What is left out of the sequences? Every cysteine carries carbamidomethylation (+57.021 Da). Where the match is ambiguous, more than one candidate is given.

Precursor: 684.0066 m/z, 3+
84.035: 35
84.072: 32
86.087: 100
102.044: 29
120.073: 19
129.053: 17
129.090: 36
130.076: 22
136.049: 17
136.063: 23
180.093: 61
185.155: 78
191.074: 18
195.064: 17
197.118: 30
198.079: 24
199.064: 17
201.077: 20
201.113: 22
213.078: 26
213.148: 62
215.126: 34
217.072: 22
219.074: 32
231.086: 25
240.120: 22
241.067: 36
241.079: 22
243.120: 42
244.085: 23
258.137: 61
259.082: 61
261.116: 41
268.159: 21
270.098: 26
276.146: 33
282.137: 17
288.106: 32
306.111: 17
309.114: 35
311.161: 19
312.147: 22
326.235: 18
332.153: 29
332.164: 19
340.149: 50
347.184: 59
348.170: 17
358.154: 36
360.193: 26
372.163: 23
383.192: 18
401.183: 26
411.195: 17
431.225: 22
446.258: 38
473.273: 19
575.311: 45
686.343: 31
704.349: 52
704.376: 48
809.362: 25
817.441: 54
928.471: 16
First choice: IVLM(+15.99)ASEEGGTEIEEVAEK
P(correct): 90%
Could also be: none
Modifications: oxidation on M4
Elemental formula: C86H144N20O35S
Bond coverage: 5 of 18
Order not fixed by the main ion series: I1-M4, A5-E12, V16-K19
Peak annotations: y4 = 446.258, y5 +E = 575.311, y6 +E = 704.349, y7 +I = 817.441, b4 = 473.273, y6-H2O = 686.343, y8-H2O = 928.471

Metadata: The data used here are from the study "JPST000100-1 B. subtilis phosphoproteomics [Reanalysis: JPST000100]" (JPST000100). Organism of origin: Bacillus subtilis. Experimental condition: extract: phosphopeptide enrichment. Protein digestion was performed with trypsin. Measured on TripleTOF 5600.